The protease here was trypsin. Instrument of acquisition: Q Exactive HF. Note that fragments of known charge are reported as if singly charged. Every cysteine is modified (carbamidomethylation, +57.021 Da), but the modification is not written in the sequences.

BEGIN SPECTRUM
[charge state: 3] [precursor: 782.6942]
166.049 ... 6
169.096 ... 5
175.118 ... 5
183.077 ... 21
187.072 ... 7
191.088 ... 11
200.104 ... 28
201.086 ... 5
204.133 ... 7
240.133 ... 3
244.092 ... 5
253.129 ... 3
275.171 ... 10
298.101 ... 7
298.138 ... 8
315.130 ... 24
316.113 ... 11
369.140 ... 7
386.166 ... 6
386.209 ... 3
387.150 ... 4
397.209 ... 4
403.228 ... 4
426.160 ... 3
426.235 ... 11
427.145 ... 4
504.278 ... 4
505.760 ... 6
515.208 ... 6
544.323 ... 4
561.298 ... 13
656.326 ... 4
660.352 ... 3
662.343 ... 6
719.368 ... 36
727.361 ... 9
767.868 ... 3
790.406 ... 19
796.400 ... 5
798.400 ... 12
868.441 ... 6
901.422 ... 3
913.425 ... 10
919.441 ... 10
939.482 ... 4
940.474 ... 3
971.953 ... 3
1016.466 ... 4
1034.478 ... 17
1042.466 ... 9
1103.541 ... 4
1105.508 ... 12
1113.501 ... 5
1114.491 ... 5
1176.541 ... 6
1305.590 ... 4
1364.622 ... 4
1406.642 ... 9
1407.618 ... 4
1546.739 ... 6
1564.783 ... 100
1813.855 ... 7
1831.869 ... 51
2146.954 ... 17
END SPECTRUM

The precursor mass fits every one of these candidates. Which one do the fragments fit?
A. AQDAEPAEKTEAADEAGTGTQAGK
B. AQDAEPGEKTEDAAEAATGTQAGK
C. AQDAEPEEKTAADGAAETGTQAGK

AQDAEPAEKTEAADEAGTGTQAGK, candidate A. Looking at matched b and y ions, we get 22 for A, 13 for B and 15 for C.

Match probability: 99%
Peaks accounted for: y19 at 1831.869, y8 at 719.368, b2 at 200.104, b3 at 315.130, b2-NH3 at 183.077, y9 at 790.406, y22 at 2146.954, y11 at 1034.478, y6 at 561.298, y12 at 1105.508, int. DAE at 316.113, int. PAEK at 426.235, y3 at 275.171, y10 at 919.441, y15 at 1406.642, int. AEP at 298.138, int. DA at 187.072, y2 at 204.133, b3-NH3 at 298.101, y19-H2O at 1813.855, b4-NH3 at 369.140, b5 at 515.208, y13 at 1176.541, y7 at 662.343, b4 at 386.166, int. PA at 169.096, int. AE at 201.086, int. QD at 244.092, int. PAEKTE at 656.326, y21++ at 1016.466, y4 at 403.228, y14 at 1305.590, int. EAAD at 387.150, y5 at 504.278, y20-H2O++ at 971.953, y4-NH3 at 386.209, y10-H2O at 901.422, y16++ at 767.868